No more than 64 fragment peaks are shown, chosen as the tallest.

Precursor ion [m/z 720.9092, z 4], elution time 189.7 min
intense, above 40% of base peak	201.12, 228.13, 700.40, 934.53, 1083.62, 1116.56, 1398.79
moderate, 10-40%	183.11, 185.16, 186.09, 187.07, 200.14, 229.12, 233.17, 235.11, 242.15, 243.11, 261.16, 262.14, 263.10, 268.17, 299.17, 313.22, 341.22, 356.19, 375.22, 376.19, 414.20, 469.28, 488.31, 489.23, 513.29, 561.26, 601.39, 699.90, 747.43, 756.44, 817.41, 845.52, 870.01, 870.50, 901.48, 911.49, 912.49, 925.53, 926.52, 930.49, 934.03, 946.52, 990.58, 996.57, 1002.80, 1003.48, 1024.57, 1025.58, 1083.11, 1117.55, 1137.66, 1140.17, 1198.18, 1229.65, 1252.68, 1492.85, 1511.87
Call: AGVIFDINAIQNILPHRYPFLLIDK
Match confidence: 0.99
Mods: none | Molecular formula: C137H214N34O34 | Monoisotopic mass: 2879.6062 Da | Explained intensity: 53% | Backbone bonds with an ion: 13 of 24 | Source protein: Bifunctional enzyme LpxC/FabZ (lpxC/fabZ, Q8KBX0) | Position in protein: 320-344
Ions assigned:
* 200.14 = a3
* 228.13 = b3
* 262.14 = y2
* 299.17 = INA internal
* 313.22 = a4
* 341.22 = b4
* 356.19 = IQN internal
* 375.22 = y3
* 376.19 = IFD internal
* 414.20 = DINA internal
* 469.28 = IQNI internal
* 488.31 = y4
* 601.39 = y5
* 699.90 = y11^2
* 700.40 = y11^2 iso1
* 756.44 = y12^2
* 845.52 = y7
* 870.01 = y14^2
* 901.48 = b9
* 925.53 = y15-17^2
* 934.03 = y15^2
* 934.53 = y15^2 iso1
* 990.58 = y16^2
* 1083.11 = y18^2
* 1083.62 = y18^2 iso1
* 1398.79 = y11
* 1511.87 = y12

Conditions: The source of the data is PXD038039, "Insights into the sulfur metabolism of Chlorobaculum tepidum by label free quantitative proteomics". This one is from Chlorobaculum tepidum TLS. Conditions of this sample: material: whole cell lysate; time: 40 hours post incubation. Digestion: trypsin. Which fragmentation method? HCD.